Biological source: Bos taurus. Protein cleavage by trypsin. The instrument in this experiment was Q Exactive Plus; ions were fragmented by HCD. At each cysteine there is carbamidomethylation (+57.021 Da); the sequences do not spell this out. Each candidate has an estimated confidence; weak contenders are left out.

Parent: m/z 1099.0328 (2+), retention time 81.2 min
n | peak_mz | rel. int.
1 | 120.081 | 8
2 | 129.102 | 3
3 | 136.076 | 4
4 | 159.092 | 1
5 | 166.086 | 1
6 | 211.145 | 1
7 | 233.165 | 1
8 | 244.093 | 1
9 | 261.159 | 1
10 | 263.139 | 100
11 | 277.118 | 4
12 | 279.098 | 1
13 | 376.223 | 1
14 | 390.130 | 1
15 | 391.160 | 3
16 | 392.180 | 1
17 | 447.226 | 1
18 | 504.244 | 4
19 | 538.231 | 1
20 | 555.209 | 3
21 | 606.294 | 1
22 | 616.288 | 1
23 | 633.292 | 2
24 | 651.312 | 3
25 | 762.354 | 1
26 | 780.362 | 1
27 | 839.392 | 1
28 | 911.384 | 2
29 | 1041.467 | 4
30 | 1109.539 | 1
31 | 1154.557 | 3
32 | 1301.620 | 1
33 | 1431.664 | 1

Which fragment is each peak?
  120.081 imm(F)
  136.076 imm(Y)
  166.086 y1
  211.145 LP internal
  233.165 a2
  244.093 DQ internal
  261.159 b2
  263.139 y2
  277.118 FE internal
  279.098 YD internal
  376.223 y3
  391.160 FDQ internal
  392.180 YDL internal
  447.226 EGLF internal
  504.244 b4
  538.231 FDQF internal
  555.209 FEYD internal
  651.312 b5
  1041.467 b9
  1154.557 b10
  1301.620 b11

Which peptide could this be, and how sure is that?
* LFDQFFGEGLFEYDLLPF, probability 99%

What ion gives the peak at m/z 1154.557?
m/z 1154.557 represents b10, namely the first 10 residues (LFDQFFGEGL), charge 1+.

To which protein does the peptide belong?
Alpha-crystallin A chain (CRYAA, P02470), residues 22 to 39.

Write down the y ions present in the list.
y1, y2 and y3.

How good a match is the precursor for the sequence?
Theoretical m/z = 1099.0301, thus error = +2.5 ppm.